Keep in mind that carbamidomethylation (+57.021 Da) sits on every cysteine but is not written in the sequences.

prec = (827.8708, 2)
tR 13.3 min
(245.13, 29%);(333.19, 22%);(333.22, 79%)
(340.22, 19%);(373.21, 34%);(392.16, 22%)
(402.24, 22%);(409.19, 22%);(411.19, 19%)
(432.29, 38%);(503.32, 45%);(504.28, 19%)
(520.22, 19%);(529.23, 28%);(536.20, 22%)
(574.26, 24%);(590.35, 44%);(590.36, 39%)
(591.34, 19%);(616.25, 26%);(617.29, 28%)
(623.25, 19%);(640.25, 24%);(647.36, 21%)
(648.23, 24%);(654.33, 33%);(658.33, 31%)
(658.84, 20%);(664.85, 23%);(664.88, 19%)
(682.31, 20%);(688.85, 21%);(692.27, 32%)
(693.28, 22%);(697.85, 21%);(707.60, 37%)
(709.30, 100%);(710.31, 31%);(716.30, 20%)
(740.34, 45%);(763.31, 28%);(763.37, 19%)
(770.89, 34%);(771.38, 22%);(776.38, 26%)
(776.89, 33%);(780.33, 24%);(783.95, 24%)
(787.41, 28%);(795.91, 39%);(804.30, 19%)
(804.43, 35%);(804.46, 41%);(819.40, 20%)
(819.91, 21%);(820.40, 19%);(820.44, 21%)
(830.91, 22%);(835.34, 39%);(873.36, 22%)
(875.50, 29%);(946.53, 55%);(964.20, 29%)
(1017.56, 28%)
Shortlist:
- NFM(ox)NDAAADVSAVDAK, 99%
Mods: oxidation on M3
Theoretical neutral mass: 1653.7305 Da
Mass error: -2.1 ppm
Backbone bonds with an ion: 10 of 15
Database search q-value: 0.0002
Source protein: Nucleoporin NUP188 (NUP188, P52593)
Measured neutral mass: 1653.727 Da
Order taken from the database: F2-M3, N4-D5, D9-V10, D14-K16
Labelled peaks: 333.22 y3 | 432.29 y4 | 503.32 y5 | 590.35 y6 | 804.46 y8 | 875.50 y9 | 946.53 y10 | 1017.56 y11 | 770.89 y15++ | 409.19 b3 | 709.30 b6 | 780.33 b7 | 787.41 y8-NH3 | 245.13 b2-NH3 | 392.16 b3-NH3 | 692.27 b6-NH3 | 763.31 b7-NH3 | 504.28 y5 13C | 710.31 b6 13C

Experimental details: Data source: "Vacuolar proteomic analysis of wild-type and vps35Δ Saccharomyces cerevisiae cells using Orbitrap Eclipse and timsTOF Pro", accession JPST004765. Derived from Saccharomyces cerevisiae. Experimental condition: strain: BY4741; material: isolated vacuoles; genotype: wild type; time: stationary phase. The proteins underwent trypsin digestion. Fragment tolerance: 0.5 m/z.